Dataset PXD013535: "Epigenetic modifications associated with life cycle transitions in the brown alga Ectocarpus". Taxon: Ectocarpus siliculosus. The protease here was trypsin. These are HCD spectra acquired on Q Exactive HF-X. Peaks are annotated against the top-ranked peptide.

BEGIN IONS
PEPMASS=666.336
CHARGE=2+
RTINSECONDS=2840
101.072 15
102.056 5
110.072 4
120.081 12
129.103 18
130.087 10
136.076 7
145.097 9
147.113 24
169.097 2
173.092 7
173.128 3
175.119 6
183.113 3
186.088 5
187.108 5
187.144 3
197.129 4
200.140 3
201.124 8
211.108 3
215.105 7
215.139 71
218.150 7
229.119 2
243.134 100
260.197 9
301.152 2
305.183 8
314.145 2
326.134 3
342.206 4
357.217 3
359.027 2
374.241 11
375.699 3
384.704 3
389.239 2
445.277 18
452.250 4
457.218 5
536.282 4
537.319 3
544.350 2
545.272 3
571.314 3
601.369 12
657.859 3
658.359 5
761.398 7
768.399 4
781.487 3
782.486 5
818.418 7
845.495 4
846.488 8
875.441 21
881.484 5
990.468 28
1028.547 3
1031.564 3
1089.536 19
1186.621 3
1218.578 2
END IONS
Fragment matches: 147.113 y1 +K | 260.197 y2 +I | 374.241 y3 +N | 445.277 y4 +A | 544.350 y5 +V | 601.369 y6 +G | 761.398 y7 +C[+57.0215] | 818.418 y8 +G | 875.441 y9 +G | 990.468 y10 +D | 1089.536 y11 +V | 545.272 y11++ | 1218.578 y12 +E | 243.134 b2 +LE | 342.206 b3 +V | 129.103 y1-H2O | 130.087 y1-NH3 | 357.217 y3-NH3 | 215.139 a2 | 186.088 int AN | 201.124 int EV-CO | 211.108 int EV-H2O | 229.119 int EV | 102.056 immonium E
Proposed peptides:
1. LEVDGGC[+57.0215]GVANIK (confidence 99%)
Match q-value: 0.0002 | Protein match: Ribulose-phosphate 3-epimerase (RPE, D8LBH8) | Residues: 221-233 | Observed mass: 1330.657 Da | Stretches of unproven order: none